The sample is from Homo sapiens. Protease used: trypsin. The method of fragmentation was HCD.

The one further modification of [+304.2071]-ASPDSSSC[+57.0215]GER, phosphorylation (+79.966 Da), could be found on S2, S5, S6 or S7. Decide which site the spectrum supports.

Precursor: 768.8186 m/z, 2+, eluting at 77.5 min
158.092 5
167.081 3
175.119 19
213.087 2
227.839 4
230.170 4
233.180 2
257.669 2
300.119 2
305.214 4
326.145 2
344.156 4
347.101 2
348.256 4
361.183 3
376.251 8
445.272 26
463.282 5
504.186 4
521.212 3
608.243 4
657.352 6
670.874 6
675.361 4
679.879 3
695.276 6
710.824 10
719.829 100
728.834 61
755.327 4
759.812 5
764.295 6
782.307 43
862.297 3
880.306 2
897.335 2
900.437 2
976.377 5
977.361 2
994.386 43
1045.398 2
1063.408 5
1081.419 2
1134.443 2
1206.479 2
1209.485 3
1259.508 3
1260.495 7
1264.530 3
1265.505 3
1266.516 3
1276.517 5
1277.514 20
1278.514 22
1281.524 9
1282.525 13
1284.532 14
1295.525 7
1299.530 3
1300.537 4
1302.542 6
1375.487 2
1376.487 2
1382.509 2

Take b4 at 755.327, y7 at 782.307 and y9 at 994.386: this evidence fits S2 and not S5. Fits S2, not S6: y6 at 695.276, y7 at 782.307 and y9 at 994.386. y6 at 695.276, y7 at 782.307 and y9 at 994.386 will fit S2 but will not fit S7. Position of the modification: S2. Written out: [+304.2071]-AS[+79.9663]PDSSSC[+57.0215]GER.

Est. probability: 99%
Marked peaks:
- 175.119: y1
- 361.183: y3
- 521.212: y4
- 608.243: y5
- 695.276: y6
- 782.307: y7
- 897.335: y8
- 994.386: y9
- 376.251: b1
- 755.327: b4
- 158.092: y1-NH3
- 344.156: y3-NH3
- 504.186: y4-NH3
- 764.295: y7-H2O
- 880.306: y8-NH3
- 976.377: y9-H2O
- 977.361: y9-NH3
- 1063.408: y10-H3PO4
- 445.272: b2-H3PO4
- 657.352: b4-H3PO4
- 1264.530: b10-H3PO4
- 348.256: a1
- 719.829: parent-H3PO4++
- 759.812: parent-H2O++
- 213.087: int PD
- 300.119: int PDS
- 347.101: int C[+57.0215]GE
- 305.214: whole tag